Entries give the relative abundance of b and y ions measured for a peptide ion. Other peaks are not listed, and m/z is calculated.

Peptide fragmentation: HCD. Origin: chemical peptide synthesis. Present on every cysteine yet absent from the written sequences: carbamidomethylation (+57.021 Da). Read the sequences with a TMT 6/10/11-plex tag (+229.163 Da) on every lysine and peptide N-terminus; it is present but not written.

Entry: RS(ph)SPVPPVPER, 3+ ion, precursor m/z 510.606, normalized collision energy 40
mz=175.1190 int=67 (y1)
mz=193.6393 int=14 (b1²⁺)
mz=277.1385 int=30 (b2²⁺)
mz=299.1714 int=14 (y5²⁺)
mz=320.6545 int=11 (b3²⁺)
mz=347.6978 int=37 (y6²⁺)
mz=369.1809 int=5 (b4²⁺)
mz=386.2713 int=10 (b1)
mz=401.2143 int=42 (y3)
mz=418.7151 int=25 (b5²⁺)
mz=467.2415 int=4 (b6²⁺)
mz=500.2827 int=13 (y4)
mz=597.3355 int=86 (y5)
mz=694.3882 int=100 (y6)
mz=793.4567 int=5 (y7)
mz=836.4229 int=4 (b5)
mz=890.5094 int=14 (y8)
mz=977.5414 int=4 (y9)

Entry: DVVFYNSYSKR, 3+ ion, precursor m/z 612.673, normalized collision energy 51
mz=175.1190 int=28 (y1)
mz=345.1971 int=100 (b1)
mz=444.2656 int=78 (b2)
mz=532.3768 int=1 (y2)
mz=543.3340 int=56 (b3)
mz=619.4089 int=1 (y3)
mz=690.4024 int=21 (b4)
mz=782.4722 int=2 (y4)
mz=853.4657 int=4 (b5)
mz=869.5042 int=1 (y5)
mz=967.5087 int=3 (b6)
mz=983.5472 int=2 (y6)
mz=1146.6105 int=2 (y7)
mz=1293.6790 int=1 (y8)

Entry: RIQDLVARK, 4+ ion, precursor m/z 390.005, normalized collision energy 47
mz=193.6393 int=13 (b1²⁺)
mz=250.1813 int=2 (b2²⁺)
mz=302.2106 int=3 (y3²⁺)
mz=314.2106 int=12 (b3²⁺)
mz=351.7448 int=4 (y4²⁺)
mz=371.7241 int=100 (b4²⁺)
mz=376.2757 int=23 (y1)
mz=386.2713 int=7 (b1)
mz=408.2869 int=4 (y5²⁺)
mz=428.2661 int=10 (b5²⁺)
mz=465.8003 int=1 (y6²⁺)
mz=477.8003 int=3 (b6²⁺)
mz=499.3554 int=11 (b2)
mz=529.8296 int=1 (y7²⁺)
mz=627.4139 int=2 (b3)
mz=742.4409 int=8 (b4)
mz=855.5250 int=2 (b5)

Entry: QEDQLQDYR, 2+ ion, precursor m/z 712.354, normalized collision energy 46
mz=175.1190 int=67 (y1)
mz=338.1823 int=100 (y2)
mz=358.2288 int=27 (b1)
mz=453.2092 int=6 (y3)
mz=487.2714 int=22 (b2)
mz=581.2678 int=5 (y4)
mz=602.2983 int=82 (b3)
mz=694.3519 int=6 (y5)
mz=730.3569 int=39 (b4)
mz=822.4105 int=14 (y6)
mz=843.4410 int=7 (b5)
mz=937.4374 int=4 (y7)
mz=971.4995 int=1 (b6)
mz=1066.4800 int=2 (y8)
mz=1086.5265 int=3 (b7)

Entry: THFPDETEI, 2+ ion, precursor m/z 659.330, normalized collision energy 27
mz=261.1445 int=3 (y2)
mz=362.1922 int=4 (y3)
mz=414.2161 int=7 (b5²⁺)
mz=468.2768 int=15 (b2)
mz=478.7374 int=27 (b6²⁺)
mz=529.2612 int=33 (b7²⁺)
mz=593.7825 int=100 (b8²⁺)
mz=615.3452 int=40 (b3)
mz=703.3145 int=15 (y6)
mz=827.4249 int=5 (b5)
mz=850.3829 int=4 (y7)
mz=956.4675 int=10 (b6)
mz=1057.5151 int=5 (b7)
mz=1186.5577 int=2 (b8)

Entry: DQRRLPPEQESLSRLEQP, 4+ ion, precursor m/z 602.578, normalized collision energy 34
mz=116.0706 int=35 (y1)
mz=345.1971 int=100 (b1)
mz=393.2326 int=6 (b4²⁺)
mz=407.9016 int=12 (b8³⁺)
mz=449.7747 int=2 (b5²⁺)
mz=450.5878 int=12 (b9³⁺)
mz=473.2557 int=1 (b2)
mz=493.6020 int=22 (b10³⁺)
mz=498.3010 int=1 (b6²⁺)
mz=522.6126 int=13 (b11³⁺)
mz=560.3073 int=3 (b12³⁺)
mz=611.3487 int=18 (b8²⁺)
mz=641.3517 int=15 (b14³⁺)
mz=642.3569 int=2 (y5)
mz=675.3780 int=6 (b9²⁺)
mz=679.0464 int=4 (b15³⁺)
mz=688.3713 int=51 (y17³⁺)
mz=722.0606 int=40 (b16³⁺)
mz=729.3890 int=10 (y6)
mz=739.8993 int=5 (b10²⁺)
mz=764.7468 int=22 (b17³⁺)
mz=783.4153 int=3 (b11²⁺)
mz=842.4730 int=6 (y7)
mz=929.5051 int=10 (y8)
mz=1058.5476 int=4 (y9)
mz=1186.6062 int=1 (y10)

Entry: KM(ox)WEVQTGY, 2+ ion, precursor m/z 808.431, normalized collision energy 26
mz=182.0812 int=5 (y1)
mz=239.1026 int=5 (y2)
mz=340.1503 int=7 (y3)
mz=468.2089 int=9 (y4)
mz=525.2963 int=31 (b4²⁺)
mz=567.2773 int=4 (y5)
mz=574.8306 int=28 (b5²⁺)
mz=587.4281 int=8 (b1)
mz=638.8599 int=100 (b6²⁺)
mz=689.3837 int=79 (b7²⁺)
mz=717.8944 int=48 (b8²⁺)
mz=734.4635 int=3 (b2)
mz=882.3992 int=2 (y7)
mz=920.5428 int=3 (b3)
mz=1049.5854 int=13 (b4)
mz=1148.6538 int=19 (b5)
mz=1276.7124 int=11 (b6)

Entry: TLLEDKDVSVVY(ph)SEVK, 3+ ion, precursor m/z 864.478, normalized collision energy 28
mz=331.2179 int=11 (b1)
mz=376.2757 int=43 (y1)
mz=444.3019 int=8 (b2)
mz=475.3441 int=17 (y2)
mz=557.3860 int=6 (b3)
mz=604.3867 int=11 (y3)
mz=637.3738 int=100 (b7²⁺)
mz=686.4286 int=14 (b4)
mz=686.9080 int=51 (b8²⁺)
mz=691.4188 int=16 (y4)
mz=730.4241 int=39 (b9²⁺)
mz=779.9583 int=57 (b10²⁺)
mz=801.4556 int=40 (b5)
mz=829.4925 int=39 (b11²⁺)
mz=895.9889 int=74 (y11²⁺)
mz=934.4484 int=12 (y5)
mz=951.0073 int=16 (b12²⁺)
mz=953.5024 int=11 (y12²⁺)
mz=1033.5168 int=21 (y6)
mz=1059.0446 int=13 (b14²⁺)
mz=1074.5657 int=13 (y14²⁺)
mz=1108.5789 int=8 (b15²⁺)
mz=1318.6857 int=10 (y9)

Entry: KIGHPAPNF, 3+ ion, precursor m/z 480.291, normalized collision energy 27
mz=166.0863 int=1 (y1)
mz=280.1292 int=3 (y2)
mz=377.1819 int=36 (y3)
mz=447.7999 int=33 (b4²⁺)
mz=496.3263 int=9 (b5²⁺)
mz=531.8448 int=100 (b6²⁺)
mz=545.2719 int=3 (y5)
mz=637.3927 int=3 (b8²⁺)

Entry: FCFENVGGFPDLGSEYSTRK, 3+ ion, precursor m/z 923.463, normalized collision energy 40
mz=266.6920 int=2 (y2²⁺)
mz=317.2159 int=3 (y3²⁺)
mz=360.7319 int=3 (y4²⁺)
mz=376.2757 int=47 (y1)
mz=377.2386 int=38 (b1)
mz=442.2636 int=17 (y5²⁺)
mz=506.7849 int=3 (y6²⁺)
mz=532.3768 int=4 (y2)
mz=537.2693 int=60 (b2)
mz=550.3009 int=3 (y7²⁺)
mz=578.8116 int=6 (y8²⁺)
mz=633.4245 int=3 (y3)
mz=635.3536 int=61 (y9²⁺)
mz=684.3377 int=38 (b3)
mz=692.8671 int=3 (y10²⁺)
mz=720.4565 int=8 (y4)
mz=741.3935 int=25 (y11²⁺)
mz=813.3802 int=64 (b4)
mz=814.9277 int=4 (y12²⁺)
mz=843.4385 int=3 (y13²⁺)
mz=871.9492 int=8 (y14²⁺)
mz=883.5199 int=16 (y5)
mz=921.4834 int=3 (y15²⁺)
mz=927.4232 int=100 (b5)
mz=1012.5625 int=5 (y6)
mz=1026.4916 int=27 (b6)
mz=1083.5131 int=26 (b7)
mz=1099.5945 int=10 (y7)
mz=1116.5603 int=4 (y18²⁺)
mz=1140.5345 int=49 (b8)
mz=1156.6160 int=28 (y8)
mz=1197.0571 int=3 (b19²⁺)
mz=1269.7001 int=39 (y9)
mz=1287.6029 int=12 (b9)
mz=1384.7269 int=11 (y10)
mz=1481.7798 int=30 (y11)
mz=1499.6826 int=6 (b11)
mz=1685.8696 int=2 (y13)
mz=1742.8911 int=7 (y14)

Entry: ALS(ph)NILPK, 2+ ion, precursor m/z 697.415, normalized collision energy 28
mz=301.2073 int=14 (b1)
mz=376.2757 int=7 (y1)
mz=414.2914 int=15 (b2)
mz=473.3285 int=100 (y2)
mz=581.2897 int=2 (b3)
mz=586.4125 int=23 (y3)
mz=695.3327 int=2 (b4)
mz=699.4966 int=6 (y4)
mz=808.4167 int=13 (b5)
mz=813.5396 int=16 (y5)
mz=921.5008 int=20 (b6)
mz=980.5379 int=2 (y6)

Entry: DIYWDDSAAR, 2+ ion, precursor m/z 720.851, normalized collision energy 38
mz=175.1190 int=54 (y1)
mz=246.1561 int=6 (y2)
mz=317.1932 int=5 (y3)
mz=345.1971 int=80 (b1)
mz=404.2252 int=100 (y4)
mz=458.2812 int=35 (b2)
mz=519.2521 int=44 (y5)
mz=621.3445 int=38 (b3)
mz=634.2791 int=6 (y6)
mz=807.4238 int=6 (b4)
mz=820.3584 int=7 (y7)
mz=922.4508 int=11 (b5)
mz=983.4218 int=8 (y8)
mz=1037.4778 int=13 (b6)
mz=1096.5059 int=13 (y9)
mz=1124.5098 int=4 (b7)
mz=1195.5469 int=2 (b8)